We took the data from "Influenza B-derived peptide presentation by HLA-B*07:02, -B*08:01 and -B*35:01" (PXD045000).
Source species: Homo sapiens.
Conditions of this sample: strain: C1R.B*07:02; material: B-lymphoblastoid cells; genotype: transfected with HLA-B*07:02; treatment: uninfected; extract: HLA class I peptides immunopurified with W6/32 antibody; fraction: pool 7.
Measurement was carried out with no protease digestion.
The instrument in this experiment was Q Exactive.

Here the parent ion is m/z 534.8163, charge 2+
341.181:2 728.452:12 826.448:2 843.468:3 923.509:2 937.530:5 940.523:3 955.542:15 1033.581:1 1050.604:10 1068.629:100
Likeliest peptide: KPDGVQRRL [confident]
Calculated monoisotopic mass: 1067.6200 Da | Explained intensity: 83% | Cleavages seen: 4 of 8 | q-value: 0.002 | Order not shown by the fragments: G4-R8
What each peak is: [(728.45, "y6"), (843.47, "y7"), (940.52, "y8"), (341.18, "b3"), (937.53, "b8"), (826.45, "y7-NH3"), (923.51, "y8-NH3"), (1068.63, "p")]